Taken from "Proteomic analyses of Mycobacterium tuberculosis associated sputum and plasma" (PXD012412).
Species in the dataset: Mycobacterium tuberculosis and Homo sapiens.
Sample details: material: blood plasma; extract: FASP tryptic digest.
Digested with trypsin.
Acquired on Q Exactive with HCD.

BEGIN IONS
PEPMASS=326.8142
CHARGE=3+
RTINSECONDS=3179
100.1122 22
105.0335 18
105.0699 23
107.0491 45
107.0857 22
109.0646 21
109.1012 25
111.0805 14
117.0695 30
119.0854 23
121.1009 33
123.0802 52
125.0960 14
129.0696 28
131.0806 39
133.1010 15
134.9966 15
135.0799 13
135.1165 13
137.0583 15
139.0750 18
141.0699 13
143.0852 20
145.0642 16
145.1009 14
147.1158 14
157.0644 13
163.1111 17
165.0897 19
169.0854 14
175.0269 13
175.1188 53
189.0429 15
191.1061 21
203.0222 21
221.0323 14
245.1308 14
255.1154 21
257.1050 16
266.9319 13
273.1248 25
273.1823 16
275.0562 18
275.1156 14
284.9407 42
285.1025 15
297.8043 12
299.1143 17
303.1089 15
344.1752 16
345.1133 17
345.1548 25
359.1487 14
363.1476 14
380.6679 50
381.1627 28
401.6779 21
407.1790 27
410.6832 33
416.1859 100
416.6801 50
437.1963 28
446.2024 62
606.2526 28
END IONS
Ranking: {"SAWGEADSR": "50%", "something unlisted": "50%"}
Observed mass: 977.421 Da
Assigned peaks:
446.2024  y8++
175.1188  y1+
131.0806  a2+
410.6832  y7++
437.1963  y8-H2O++
345.1548  b3+
401.6779  y7-H2O++
297.8043  y8+++